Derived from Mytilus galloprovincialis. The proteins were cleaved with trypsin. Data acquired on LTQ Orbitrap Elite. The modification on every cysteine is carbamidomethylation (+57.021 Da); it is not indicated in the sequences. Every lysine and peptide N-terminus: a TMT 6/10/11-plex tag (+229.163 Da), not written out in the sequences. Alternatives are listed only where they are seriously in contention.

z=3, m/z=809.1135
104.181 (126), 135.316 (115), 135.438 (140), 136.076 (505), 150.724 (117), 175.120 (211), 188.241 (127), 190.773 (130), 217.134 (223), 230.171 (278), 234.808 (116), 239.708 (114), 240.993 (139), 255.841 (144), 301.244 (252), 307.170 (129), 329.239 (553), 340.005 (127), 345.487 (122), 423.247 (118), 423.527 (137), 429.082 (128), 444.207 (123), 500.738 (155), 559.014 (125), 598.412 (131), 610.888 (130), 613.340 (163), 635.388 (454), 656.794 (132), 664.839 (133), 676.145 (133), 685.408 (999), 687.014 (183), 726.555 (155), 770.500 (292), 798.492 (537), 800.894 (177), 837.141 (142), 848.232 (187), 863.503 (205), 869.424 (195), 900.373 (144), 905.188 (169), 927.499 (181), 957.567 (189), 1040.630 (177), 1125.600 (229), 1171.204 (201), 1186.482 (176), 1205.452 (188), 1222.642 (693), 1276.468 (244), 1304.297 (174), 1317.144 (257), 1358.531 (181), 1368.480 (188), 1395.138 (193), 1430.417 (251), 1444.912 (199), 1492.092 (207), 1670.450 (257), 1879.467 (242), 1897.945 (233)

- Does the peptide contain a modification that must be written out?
  No, there is none to report.

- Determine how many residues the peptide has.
  Peptide length = 19 residues.

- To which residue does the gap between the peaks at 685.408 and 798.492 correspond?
  The residue matching the gap of 113.084 is leucine or isoleucine (L/I), residue mass 113.084.

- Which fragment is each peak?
  y1 +R = 175.120 | y5 = 635.388 | y7 +LD = 863.503 | y9 +FD = 1125.600 | y10 +P = 1222.642 | b1 +V = 329.239 | b5 = 685.408 | b6 +I = 798.492 | b8 +IE = 1040.630 | y7-H2O²⁺ = 423.247 | a1 = 301.244 | a6 = 770.500 | imm. Y = 136.076 | whole tag = 230.171

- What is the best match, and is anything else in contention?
  VPTTGIIEYPFDLDSIIFR
How sure: 99%

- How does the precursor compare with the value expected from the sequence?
  From the calculated m/z, 809.1121, an error of +1.8 ppm follows.